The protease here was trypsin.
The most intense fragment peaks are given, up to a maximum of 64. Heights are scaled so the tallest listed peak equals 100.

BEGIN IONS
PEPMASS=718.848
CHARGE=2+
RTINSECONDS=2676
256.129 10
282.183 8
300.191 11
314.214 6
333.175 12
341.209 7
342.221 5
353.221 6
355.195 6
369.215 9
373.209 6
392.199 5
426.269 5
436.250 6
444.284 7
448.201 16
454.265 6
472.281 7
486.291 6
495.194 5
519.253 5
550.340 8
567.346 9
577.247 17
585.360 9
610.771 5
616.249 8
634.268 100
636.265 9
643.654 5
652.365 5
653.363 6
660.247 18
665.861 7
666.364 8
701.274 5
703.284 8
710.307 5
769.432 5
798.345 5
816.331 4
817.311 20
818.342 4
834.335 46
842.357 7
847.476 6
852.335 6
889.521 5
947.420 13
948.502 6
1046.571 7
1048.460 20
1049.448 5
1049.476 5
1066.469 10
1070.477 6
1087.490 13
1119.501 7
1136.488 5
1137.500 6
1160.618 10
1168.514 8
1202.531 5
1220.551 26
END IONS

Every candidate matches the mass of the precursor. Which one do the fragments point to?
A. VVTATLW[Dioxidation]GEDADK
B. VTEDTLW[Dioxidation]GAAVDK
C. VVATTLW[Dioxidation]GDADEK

A, which is VVTATLW[Dioxidation]GEDADK.

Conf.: probable
Identified fragments:
b3-18	282.183
b3	300.191
y3	333.175
b4-18	353.221
int. VTAT	373.209
a5	444.284
y4	448.201
b5-18	454.265
b5	472.281
b6-18	567.346
y5	577.247
b6	585.360
y11-18(2+)	610.771
y6-18	616.249
y6	634.268
y7-18	834.335
y7	852.335
y8-18	947.420
y9-18	1048.460
y9-17	1049.448
y9	1066.469
y10-18	1119.501
y10	1137.500
y11-18	1220.551